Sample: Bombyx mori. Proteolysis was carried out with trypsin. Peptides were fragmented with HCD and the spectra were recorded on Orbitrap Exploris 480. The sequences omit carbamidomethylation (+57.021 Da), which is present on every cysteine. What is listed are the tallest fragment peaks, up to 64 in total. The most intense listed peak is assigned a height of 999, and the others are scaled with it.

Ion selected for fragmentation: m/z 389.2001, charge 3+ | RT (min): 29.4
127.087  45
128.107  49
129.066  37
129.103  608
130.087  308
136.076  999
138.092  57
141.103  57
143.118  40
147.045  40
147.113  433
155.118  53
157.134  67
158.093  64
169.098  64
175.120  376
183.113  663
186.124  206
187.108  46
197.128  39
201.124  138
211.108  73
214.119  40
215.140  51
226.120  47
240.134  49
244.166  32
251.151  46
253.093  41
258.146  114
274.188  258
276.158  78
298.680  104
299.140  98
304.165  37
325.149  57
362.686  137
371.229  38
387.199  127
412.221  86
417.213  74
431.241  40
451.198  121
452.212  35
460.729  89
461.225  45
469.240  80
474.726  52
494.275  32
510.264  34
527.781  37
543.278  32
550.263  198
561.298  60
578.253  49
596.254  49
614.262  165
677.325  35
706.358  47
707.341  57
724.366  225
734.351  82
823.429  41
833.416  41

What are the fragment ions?
y1 at 147.113, y2 at 276.158, y4 at 561.298, y5 at 724.366, y5 2+ at 362.686, y6 at 823.429, y6 2+ at 412.221, y7 2+ at 469.240, y1-H2O at 129.103, y1-NH3 at 130.087, y2-H2O at 258.146, y4-H2O at 543.278, y5-H2O at 706.358, y5-NH3 at 707.341, y7-NH3 2+ at 460.729, y8-NH3 2+ at 510.264, b2-H2O at 211.108, b3-H2O at 325.149, a2 at 201.124, internal-VN-CO at 186.124, internal-VN at 214.119, Y immonium at 136.076

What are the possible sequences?
EVNVYREEK (99%)